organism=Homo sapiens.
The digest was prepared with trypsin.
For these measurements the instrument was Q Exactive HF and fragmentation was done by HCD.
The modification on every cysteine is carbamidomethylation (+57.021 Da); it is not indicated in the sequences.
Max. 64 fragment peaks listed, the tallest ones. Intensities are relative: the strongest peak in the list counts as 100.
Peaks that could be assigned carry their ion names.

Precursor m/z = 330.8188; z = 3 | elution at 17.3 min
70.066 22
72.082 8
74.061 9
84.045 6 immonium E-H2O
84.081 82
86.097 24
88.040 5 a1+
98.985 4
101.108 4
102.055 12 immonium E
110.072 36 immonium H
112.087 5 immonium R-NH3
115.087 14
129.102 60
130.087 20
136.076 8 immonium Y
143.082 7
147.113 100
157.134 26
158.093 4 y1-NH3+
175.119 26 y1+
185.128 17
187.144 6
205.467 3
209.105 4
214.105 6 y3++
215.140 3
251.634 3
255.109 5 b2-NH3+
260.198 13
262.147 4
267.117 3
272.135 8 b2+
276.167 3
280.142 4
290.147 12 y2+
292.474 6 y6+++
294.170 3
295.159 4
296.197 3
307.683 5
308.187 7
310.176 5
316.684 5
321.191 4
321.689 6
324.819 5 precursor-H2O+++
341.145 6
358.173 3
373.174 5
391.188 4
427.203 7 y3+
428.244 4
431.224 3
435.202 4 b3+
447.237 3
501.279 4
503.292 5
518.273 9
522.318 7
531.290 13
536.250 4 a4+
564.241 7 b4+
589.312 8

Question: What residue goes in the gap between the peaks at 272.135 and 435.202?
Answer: Taking the difference yields 163.067, in agreement with tyrosine (Y), residue mass 163.063.

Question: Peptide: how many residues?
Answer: A total of 7 residues.

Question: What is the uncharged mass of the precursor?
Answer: Neutral mass = 3 × (m/z − 1.00728) = 989.435 Da.

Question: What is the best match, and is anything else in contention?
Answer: DRYEHDR (0.90)